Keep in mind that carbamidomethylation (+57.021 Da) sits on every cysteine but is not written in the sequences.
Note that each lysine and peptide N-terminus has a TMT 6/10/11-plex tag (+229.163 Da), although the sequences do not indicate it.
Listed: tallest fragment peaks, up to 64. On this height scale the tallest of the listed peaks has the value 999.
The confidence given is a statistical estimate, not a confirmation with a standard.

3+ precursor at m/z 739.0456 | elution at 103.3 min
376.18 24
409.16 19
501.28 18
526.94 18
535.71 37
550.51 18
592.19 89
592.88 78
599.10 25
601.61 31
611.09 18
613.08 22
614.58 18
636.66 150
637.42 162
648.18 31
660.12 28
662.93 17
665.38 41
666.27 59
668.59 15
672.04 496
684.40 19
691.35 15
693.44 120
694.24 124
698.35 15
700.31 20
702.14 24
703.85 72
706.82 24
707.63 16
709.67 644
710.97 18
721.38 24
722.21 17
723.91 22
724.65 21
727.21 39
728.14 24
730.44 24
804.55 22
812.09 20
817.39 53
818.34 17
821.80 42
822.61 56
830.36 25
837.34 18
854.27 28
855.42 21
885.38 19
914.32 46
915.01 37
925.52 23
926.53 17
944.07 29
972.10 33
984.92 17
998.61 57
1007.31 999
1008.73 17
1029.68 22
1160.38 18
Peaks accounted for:
830.36 y_8
817.39 b_5
636.66 b_10^2
693.44 b_11^2
1007.31 b_17^2
592.19 b_9-H2O^2
818.34 b_5 isotope
Rank 1: IADQCPSSLAIQENANALA - 60%; else none of these - 40%
Neutral mass: 2214.115 Da

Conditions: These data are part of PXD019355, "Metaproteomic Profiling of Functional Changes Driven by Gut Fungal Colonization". Source species: Mus musculus. Sample details: material: jejunal tissue. Proteolytic enzyme: trypsin. MS/MS on Orbitrap Fusion Lumos, fragmentation by CID. The fragment scans are low resolution (about ±0.5 m/z).